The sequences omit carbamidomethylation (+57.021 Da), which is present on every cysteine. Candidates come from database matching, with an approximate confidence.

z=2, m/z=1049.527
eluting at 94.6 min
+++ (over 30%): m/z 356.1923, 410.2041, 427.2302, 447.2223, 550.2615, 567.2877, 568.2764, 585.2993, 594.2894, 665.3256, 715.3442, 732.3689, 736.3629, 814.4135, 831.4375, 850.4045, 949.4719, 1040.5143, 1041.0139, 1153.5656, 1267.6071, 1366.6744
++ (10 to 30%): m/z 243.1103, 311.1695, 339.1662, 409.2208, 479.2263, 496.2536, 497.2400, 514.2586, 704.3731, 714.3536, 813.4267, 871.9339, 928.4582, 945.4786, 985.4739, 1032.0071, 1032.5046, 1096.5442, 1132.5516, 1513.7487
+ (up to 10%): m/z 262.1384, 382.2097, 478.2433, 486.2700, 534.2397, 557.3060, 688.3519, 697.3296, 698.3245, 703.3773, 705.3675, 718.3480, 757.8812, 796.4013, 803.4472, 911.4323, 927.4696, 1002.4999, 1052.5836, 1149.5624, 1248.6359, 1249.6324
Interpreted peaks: 262.14 y2 +DK; 447.22 y4 +GQ; 594.29 y5 +F; 665.33 y6 +A; 736.36 y7 +A; 850.40 y8 +N; 949.47 y9 +V; 1096.54 y10 +F; 1153.57 y11 +G; 1267.61 y12 +N; 1366.67 y13 +V; 1513.75 y14 +F; 871.93 y17^2+ +ASA; 243.11 b2 +QN; 356.19 b3 +L; 427.23 b4 +A; 514.26 b5 +S; 585.30 b6 +A; 732.37 b7 +F; 831.44 b8 +V; 945.48 b9 +N; 1002.50 b10 +G; 1149.56 b11 +F; 1248.64 b12 +V; 718.35 y7-18; 339.17 b3-17; 409.22 b4-18; 410.20 b4-17; 496.25 b5-18; 497.24 b5-17; 567.29 b6-18; 568.28 b6-17; 714.35 b7-18; 715.34 b7-17; 813.43 b8-18; 814.41 b8-17; 927.47 b9-18; 1132.55 b11-17; 486.27 a5; 557.31 a6; 704.37 a7; 1040.51 parent-18^2+; 1041.01 parent-17^2+; 1249.63 b12 isotope
Likeliest peptide: QNLASAFVNGFVNAAFGQDK
Confidence: 0.99
Modifications: none
Chemical formula: C94H140N26O29
Bond coverage: 16 of 19

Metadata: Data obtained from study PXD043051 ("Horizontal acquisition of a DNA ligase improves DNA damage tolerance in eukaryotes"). The sample material stems from Adineta vaga. Recorded for this sample: material: whole animal soluble protein extract. Enzyme: trypsin. These spectra were measured on timsTOF Pro.